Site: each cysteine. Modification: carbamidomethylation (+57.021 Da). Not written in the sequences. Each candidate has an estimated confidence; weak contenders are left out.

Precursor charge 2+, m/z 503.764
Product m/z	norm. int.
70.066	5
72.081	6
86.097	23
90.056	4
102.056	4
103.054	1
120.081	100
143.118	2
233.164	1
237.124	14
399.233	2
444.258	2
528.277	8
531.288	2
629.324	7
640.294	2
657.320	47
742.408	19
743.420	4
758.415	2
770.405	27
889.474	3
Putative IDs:
* RIEEELFA (secure, 99%)
Calculated mass: 1005.5131 Da; Share of listed intensity explained: 90%; Backbone bonds with an ion: 5 of 7; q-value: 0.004; Protein match: phosphoenolpyruvate carboxykinase (GTP) (DPMN_174514, A0A9D4E6I1); Position in protein: 639-646
Peak assignments: y(1) (90.056), y(2) (237.124), b(3) (399.233), b(4) (528.277), b(5) (657.320), b(6) (770.405), b(5)-NH3 (640.294), a(5) (629.324), a(6) (742.408), imm. L/I (86.097), imm. E (102.056), imm. F (120.081)

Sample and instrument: Organism of origin: Dreissena polymorpha. For digestion, trypsin was used. Measurements were performed with Q Exactive HF as the instrument.